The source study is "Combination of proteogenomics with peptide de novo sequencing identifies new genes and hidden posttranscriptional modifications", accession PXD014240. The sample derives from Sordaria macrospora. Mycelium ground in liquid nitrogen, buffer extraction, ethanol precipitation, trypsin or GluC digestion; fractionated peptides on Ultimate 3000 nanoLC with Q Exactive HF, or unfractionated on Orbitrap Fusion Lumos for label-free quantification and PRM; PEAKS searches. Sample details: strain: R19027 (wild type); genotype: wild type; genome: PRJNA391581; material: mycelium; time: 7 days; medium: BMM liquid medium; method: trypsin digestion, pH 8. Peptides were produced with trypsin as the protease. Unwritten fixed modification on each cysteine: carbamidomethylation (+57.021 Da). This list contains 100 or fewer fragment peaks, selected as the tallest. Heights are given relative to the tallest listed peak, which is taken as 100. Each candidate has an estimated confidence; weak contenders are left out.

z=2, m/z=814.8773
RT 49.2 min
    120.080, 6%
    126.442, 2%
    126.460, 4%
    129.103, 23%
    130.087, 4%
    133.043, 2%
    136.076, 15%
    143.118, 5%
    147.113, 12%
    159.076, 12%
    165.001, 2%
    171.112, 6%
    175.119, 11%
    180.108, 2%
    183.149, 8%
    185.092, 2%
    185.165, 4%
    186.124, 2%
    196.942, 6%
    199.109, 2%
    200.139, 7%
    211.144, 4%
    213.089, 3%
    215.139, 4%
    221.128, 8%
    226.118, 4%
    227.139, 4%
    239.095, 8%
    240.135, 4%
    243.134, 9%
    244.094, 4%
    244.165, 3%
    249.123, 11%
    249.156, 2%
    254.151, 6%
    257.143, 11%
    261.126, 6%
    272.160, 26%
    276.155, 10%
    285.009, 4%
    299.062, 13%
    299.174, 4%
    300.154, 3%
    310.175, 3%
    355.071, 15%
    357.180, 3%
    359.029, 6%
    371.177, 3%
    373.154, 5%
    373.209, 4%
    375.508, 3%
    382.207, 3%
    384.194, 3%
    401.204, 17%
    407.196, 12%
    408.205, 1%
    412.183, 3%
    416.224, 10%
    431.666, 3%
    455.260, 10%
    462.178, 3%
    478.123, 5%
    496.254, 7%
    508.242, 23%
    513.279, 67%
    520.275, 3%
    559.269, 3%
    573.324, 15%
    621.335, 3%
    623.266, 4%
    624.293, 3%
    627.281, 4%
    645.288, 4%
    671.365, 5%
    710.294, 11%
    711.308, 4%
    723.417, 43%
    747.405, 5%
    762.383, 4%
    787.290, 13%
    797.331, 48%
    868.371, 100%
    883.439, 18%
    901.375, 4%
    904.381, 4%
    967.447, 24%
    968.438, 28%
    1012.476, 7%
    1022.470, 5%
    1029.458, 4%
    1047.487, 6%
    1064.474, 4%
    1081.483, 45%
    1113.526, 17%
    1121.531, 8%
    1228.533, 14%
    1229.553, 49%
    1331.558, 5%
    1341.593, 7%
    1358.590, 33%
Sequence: TGIEFNVASSDTMEK
Estimated confidence: confident
Modified residues: none | Theoretical neutral mass: 1627.7400 Da | Mass error: +0.1 ppm | Backbone bonds with an ion: 13 of 14 | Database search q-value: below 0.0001 | Protein match: Methyltransferase (SMACR_09737, A0A8S8ZEK7) | Organism: Sordaria macrospora | Stretches of unproven order: T1-G2
Ion assignments:
m/z 120.080: imm(F)
m/z 129.103: y1-H2O
m/z 130.087: y1-NH3
m/z 147.113: y1
m/z 159.076: b2
m/z 244.165: a3
m/z 254.151: b3-H2O
m/z 272.160: b3
m/z 276.155: y2
m/z 300.154: int(GIE)
m/z 373.209: a4
m/z 401.204: b4
m/z 407.196: y3
m/z 508.242: y4
m/z 623.266: y5
m/z 645.288: b6-NH3
m/z 710.294: y6
m/z 797.331: y7
m/z 868.371: y8
m/z 967.447: y9
m/z 1081.483: y10